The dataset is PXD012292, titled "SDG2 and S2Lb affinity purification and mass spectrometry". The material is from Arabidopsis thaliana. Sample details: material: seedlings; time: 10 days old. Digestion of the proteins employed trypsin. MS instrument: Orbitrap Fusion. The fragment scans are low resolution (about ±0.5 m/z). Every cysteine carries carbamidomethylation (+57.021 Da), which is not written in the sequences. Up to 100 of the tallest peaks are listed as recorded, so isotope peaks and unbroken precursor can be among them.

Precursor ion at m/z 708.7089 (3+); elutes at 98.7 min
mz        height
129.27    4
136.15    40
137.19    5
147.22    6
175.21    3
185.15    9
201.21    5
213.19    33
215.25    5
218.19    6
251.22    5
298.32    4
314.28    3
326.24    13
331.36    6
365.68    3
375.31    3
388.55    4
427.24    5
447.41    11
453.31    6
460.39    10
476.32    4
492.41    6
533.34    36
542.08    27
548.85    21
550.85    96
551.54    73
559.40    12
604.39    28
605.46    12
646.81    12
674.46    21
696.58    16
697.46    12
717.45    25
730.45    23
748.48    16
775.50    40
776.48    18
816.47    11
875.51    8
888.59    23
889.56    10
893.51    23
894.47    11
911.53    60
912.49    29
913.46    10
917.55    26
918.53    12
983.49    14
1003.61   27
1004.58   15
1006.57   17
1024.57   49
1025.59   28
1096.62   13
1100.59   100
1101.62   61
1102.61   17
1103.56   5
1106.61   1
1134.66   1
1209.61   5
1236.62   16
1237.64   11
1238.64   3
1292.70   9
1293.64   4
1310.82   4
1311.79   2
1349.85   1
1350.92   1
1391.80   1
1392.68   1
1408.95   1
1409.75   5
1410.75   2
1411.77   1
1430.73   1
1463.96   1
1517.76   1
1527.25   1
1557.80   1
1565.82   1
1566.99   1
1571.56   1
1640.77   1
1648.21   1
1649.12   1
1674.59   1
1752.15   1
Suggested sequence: [+42.0106]-KFETLSYLPDLTDVELAK, 0.45
Assigned peaks:
| m/z | ion |
|---|---|
| 129.27 | y1-H2O |
| 136.15 | imm(Y) |
| 147.22 | y1 |
| 201.21 | y2-NH3 |
| 218.19 | y2 |
| 314.28 | y3-NH3 |
| 388.55 | y7 2+ |
| 447.41 | b3 or b7-H2O 2+ |
| 460.39 | y4 |
| 542.08 | y10-H2O 2+ |
| 550.85 | y10 2+ |
| 559.40 | y5 |
| 674.46 | y6 |
| 730.45 | b6-H2O |
| 748.48 | b6 |
| 775.50 | y7 |
| 776.48 | y7 isotope |
| 888.59 | y8 |
| 889.56 | y8 isotope |
| 893.51 | b7-H2O |
| 911.53 | b7 |
| 912.49 | b7 isotope |
| 1003.61 | y9 |
| 1004.58 | y9 isotope |
| 1006.57 | b8-H2O |
| 1024.57 | b8 |
| 1025.59 | b8 isotope |
| 1100.59 | y10 |
| 1101.62 | y10 isotope |
| 1236.62 | b10 |
| 1237.64 | b10 isotope |
| 1349.85 | b11 |
| 1350.92 | b11 isotope |
| 1565.82 | b13 |
| 1566.99 | b13 isotope |